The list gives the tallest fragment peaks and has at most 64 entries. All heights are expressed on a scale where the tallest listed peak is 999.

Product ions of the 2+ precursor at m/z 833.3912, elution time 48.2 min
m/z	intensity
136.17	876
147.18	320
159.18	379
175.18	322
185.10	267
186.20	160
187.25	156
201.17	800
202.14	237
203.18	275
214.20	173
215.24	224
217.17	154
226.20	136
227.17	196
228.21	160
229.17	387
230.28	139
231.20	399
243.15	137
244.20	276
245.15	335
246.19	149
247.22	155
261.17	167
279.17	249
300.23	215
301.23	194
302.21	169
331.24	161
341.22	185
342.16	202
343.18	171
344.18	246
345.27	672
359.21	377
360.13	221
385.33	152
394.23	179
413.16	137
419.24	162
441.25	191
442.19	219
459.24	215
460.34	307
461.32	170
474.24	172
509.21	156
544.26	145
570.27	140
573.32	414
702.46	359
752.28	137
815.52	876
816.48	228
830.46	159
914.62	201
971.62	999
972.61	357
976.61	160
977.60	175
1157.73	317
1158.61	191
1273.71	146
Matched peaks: y(1)+ 175.18; y(3)+ 345.27; y(4)+ 460.34; y(5)+ 573.32; y(6)+ 702.46; y(7)+ 815.52; y(8)+ 914.62; y(9)+ 971.62; y(10)+ 1157.73; b(2)+ 231.20; b(3)+ 394.23; b(4)+ 509.21; b(6)+ 752.28; a(2)+ 203.18; Imm-Y 136.17; Imm-W 159.18; y(7)+ isotope 816.48; y(9)+ isotope 972.61; y(10)+ isotope 1158.61
Rank 1: DDYDWGVLELDAVR
Confidence: 99%
Runners-up: none
Modifications: none | Error: -0.2 ppm | Bonds covered: 11 of 13 | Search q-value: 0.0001 | Organism: Apis mellifera | Observed mass: 1664.768 Da | Residues the ladder does not order: A12-V13

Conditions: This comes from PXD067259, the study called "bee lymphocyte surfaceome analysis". Species of origin: Apis mellifera. Experimental condition: material: hemocytes; extract: cell-surface tryptic shaving peptides. enzyme=trypsin. Spectra were recorded on Orbitrap Exploris 240 using HCD fragmentation. Low-resolution MS/MS; allow 0.5 m/z on fragment masses.